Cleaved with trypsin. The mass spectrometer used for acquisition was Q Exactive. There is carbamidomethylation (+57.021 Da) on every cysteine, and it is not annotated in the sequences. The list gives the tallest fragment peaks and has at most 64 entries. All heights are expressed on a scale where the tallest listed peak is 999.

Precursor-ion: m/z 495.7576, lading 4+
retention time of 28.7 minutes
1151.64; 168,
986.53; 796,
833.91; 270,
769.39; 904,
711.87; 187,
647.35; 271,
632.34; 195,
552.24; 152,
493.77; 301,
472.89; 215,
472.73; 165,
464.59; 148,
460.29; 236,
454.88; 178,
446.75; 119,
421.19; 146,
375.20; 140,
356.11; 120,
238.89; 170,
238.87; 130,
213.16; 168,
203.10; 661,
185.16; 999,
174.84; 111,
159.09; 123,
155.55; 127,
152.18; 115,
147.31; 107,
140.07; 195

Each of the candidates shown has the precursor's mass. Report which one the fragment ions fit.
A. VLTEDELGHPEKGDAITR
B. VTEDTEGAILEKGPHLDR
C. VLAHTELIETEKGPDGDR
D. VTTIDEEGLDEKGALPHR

Answer: A (VLTEDELGHPEKGDAITR). Matched ions (b and y): 10 for A, 0 for B, 1 for C and 0 for D.

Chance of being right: 99%
Explained peaks: 185.16 -> a2, 213.16 -> b2, 375.20 -> y10^3, 460.29 -> y4, 493.77 -> y9^2, 632.34 -> y6, 647.35 -> y12^2, 711.87 -> y13^2, 769.39 -> y14^2, 833.91 -> y15^2, 986.53 -> y9